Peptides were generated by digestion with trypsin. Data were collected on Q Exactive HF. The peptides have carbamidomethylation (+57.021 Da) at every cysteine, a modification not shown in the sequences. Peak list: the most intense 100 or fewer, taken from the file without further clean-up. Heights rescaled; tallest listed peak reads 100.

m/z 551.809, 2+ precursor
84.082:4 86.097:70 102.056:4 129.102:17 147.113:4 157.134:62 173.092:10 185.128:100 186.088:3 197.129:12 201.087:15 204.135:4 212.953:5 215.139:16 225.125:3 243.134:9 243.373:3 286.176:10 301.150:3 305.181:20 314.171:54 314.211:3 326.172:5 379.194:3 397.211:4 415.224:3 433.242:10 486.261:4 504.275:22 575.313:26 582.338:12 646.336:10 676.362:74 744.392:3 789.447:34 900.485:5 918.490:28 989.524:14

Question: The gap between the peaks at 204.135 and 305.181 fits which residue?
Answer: Between the peaks lies a gap of 101.046, matching threonine (T), for which the residue mass is 101.048.

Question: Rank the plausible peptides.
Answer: LAEITAAQTGK
Match confidence: 99%

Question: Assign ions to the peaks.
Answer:
  84.082 K-NH3 immonium
  86.097 L/I immonium
  102.056 E immonium
  129.102 y1-H2O
  147.113 y1
  157.134 a2
  173.092 internal TA
  185.128 b2
  197.129 internal IT-H2O
  201.087 internal AE
  204.135 y2
  215.139 internal IT
  225.125 internal EI-H2O
  243.134 internal EI
  286.176 a3
  301.150 internal AQT
  305.181 y3
  314.171 b3
  415.224 y4-H2O
  433.242 y4
  486.261 y5-H2O
  504.275 y5
  575.313 y6
  676.362 y7
  789.447 y8
  900.485 y9-H2O
  918.490 y9
  989.524 y10

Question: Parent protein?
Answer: ATP-dependent Clp protease proteolytic subunit (clpP_1, A0A4Y3QQ16, Microbacterium testaceum), residues 140 to 150 (other genes whose proteins hold it: 1).